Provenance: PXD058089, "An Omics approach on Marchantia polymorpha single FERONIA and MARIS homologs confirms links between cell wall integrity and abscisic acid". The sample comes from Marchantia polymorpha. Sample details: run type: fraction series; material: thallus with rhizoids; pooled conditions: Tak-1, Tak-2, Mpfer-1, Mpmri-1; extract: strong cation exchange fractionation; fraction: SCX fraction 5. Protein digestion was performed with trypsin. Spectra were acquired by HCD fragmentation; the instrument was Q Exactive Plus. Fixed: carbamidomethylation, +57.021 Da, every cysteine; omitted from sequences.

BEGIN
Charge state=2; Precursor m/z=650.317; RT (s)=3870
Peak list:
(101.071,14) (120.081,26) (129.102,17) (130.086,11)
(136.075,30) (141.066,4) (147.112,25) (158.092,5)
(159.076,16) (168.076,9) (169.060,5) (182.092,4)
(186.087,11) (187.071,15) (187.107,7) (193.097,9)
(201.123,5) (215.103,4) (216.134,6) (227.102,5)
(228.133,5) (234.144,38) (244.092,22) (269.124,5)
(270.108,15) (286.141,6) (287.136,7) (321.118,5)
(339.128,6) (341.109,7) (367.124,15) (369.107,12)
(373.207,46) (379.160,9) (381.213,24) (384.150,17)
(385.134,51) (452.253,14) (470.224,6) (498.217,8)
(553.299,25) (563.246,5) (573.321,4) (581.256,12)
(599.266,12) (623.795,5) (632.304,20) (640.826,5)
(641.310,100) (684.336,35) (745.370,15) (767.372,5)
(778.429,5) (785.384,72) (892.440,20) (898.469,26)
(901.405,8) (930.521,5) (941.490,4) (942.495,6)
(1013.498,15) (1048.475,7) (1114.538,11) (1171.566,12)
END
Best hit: QGTDLTMTAFSK
Match confidence: 0.99
PTMs: none
Calculated mass: 1298.6177 Da
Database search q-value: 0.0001
Peaks accounted for: a1 (101.071), immonium F (120.081), y1-H2O (129.102), y1-NH3 (130.086), internal GT-H2O (141.066), y1 (147.112), a2 (158.092), internal GT (159.076), b2-H2O (168.076), b2-NH3 (169.060), b2 (186.087), y2-H2O (216.134), y2 (234.144), b3-H2O (269.124), b3-NH3 (270.108), b3 (287.136), y3 (381.213), b4-H2O (384.150), b4-NH3 (385.134), y4 (452.253), b5-NH3 (498.217), y5 (553.299), b6-NH3 (599.266), parent-H2O++ (641.310), y6 (684.336), y7-H2O (767.372), y7 (785.384), y8 (898.469), b9-H2O (901.405), y9 (1013.498), b10-H2O (1048.475), y10 (1114.538), y11 (1171.566)